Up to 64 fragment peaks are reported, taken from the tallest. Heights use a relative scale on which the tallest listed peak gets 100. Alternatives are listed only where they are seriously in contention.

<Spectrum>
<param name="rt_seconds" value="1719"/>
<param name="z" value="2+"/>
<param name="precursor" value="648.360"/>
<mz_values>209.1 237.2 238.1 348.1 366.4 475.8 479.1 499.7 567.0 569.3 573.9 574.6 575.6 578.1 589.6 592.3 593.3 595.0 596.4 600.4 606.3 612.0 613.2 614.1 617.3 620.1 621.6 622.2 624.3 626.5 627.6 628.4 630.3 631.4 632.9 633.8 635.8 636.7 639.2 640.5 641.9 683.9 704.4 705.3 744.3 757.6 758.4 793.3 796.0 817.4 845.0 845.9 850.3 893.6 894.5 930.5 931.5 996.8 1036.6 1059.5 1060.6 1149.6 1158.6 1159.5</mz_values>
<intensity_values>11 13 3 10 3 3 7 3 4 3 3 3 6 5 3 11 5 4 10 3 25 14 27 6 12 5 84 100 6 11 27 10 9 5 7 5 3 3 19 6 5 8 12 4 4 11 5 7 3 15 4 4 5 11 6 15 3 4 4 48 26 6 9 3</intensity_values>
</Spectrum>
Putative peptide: HVEIISGNWIK
P(correct): 99%
Formula: C60H94N16O16
Explained intensity: 34%
Backbone bonds with an ion: 9 of 10
Observed mass: 1294.705 Da
Peaks accounted for:
- y9, 1059.5
- y9 iso1, 1060.6
- prec-H2O^2, 639.2
- y8, 930.5
- y7, 817.4
- b2, 237.2
- y6, 704.4
- y5, 617.3
- a2, 209.1
- b5, 592.3
- b3-H2O, 348.1
- y10, 1158.6
- b4, 479.1
- b10, 1149.6
- b5 iso1, 593.3
- b8, 850.3
- y6 iso1, 705.3
- b9, 1036.6
- y8 iso1, 931.5
- y10 iso1, 1159.5
- y5-NH3, 600.4

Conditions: Sample species: Eubacterium limosum. Sample details: strain: ATCC 8486; genome: CP019962.1; material: cells; treatment: gamma-butyrobetaine as growth substrate; dose: 50 mM; medium: defined anaerobic low salt medium. Digest: trypsin. Recorded on Orbitrap Fusion. Fragment tolerance: 0.5 m/z.